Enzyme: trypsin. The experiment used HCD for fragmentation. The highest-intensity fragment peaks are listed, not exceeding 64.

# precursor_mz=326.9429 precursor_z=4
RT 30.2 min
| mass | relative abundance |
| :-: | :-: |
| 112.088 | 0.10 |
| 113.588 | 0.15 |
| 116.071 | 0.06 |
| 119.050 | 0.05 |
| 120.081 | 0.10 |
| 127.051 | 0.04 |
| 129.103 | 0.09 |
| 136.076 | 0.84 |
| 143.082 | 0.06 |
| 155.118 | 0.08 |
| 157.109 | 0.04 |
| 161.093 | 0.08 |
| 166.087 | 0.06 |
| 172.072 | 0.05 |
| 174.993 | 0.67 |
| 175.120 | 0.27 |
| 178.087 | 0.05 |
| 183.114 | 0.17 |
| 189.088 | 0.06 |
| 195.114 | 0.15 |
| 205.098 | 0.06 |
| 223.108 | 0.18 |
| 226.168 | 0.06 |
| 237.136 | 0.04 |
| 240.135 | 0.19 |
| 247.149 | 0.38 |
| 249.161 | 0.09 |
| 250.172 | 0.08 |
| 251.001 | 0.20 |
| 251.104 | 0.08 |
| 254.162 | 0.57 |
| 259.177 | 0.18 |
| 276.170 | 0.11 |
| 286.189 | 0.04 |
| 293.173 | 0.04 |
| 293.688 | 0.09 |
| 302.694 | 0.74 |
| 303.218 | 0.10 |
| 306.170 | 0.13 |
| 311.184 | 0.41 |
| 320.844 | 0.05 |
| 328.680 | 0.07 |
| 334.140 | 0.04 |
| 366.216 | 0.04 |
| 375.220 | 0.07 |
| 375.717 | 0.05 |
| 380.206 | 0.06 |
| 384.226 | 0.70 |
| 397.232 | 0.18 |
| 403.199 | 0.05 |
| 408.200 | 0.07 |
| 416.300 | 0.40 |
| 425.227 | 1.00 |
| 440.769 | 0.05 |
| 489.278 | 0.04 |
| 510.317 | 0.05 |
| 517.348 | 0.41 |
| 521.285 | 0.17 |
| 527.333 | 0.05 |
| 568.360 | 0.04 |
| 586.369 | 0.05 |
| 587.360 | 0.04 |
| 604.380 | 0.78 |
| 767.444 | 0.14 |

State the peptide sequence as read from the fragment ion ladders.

The precursor at m/z 326.9429, charge 4+, has a neutral mass of 1303.742 Da.

Series: y; read from: C-terminus; start: water plus a proton (19.018):
y1 175.120: +156.102 = R
y2 303.218: +128.098 = K
y3 416.300: +113.082 = L/I
y4 517.348: +101.048 = T
y5 604.380: +87.032 = S
y6 767.444: +163.064 = Y
Final y -> MH+: 537.31 = a gap (residues unknown)

Beginning at a proton (1.007), read the b ions from the N-terminus:
b2 254.162: +253.155 = a gap that fits P + R (order open)
b3 311.184: +57.022 = G
b4 425.227: +114.043 = N

Across the two ladders, b 425.227 to the complement of y 767.444: 113.09 = L/I

That gives [253.155 Da]GNLYSTLKR; these steps do not settle the rest. L = Leu or Ile.

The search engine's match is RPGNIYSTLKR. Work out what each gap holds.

253.155: RP, 253.154 by calculation
Total: 1303.736 Da calculated, 1303.742 Da from the precursor.

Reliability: 99%
Ion assignments:
- 175.12: y(1)
- 303.22: y(2)
- 416.30: y(3)
- 517.35: y(4)
- 259.18: y(4)^2+
- 604.38: y(5)
- 302.69: y(5)^2+
- 767.44: y(6)
- 384.23: y(6)^2+
- 440.77: y(7)^2+
- 254.16: b(2)
- 311.18: b(3)
- 425.23: b(4)
- 157.11: y(1)-H2O
- 286.19: y(2)-NH3
- 250.17: y(4)-H2O^2+
- 586.37: y(5)-H2O
- 293.69: y(5)-H2O^2+
- 375.22: y(6)-H2O^2+
- 489.28: y(8)-NH3^2+
- 237.14: b(2)-NH3
- 293.17: b(3)-H2O
- 408.20: b(4)-NH3
- 521.29: b(5)-NH3
- 226.17: a(2)
- 397.23: a(4)
- 161.09: int(ST-CO)
- 172.07: int(GN)
- 189.09: int(ST)
- 223.11: int(YS-CO)
- 251.10: int(YS)
- 112.09: imm. R-NH3
- 136.08: imm. Y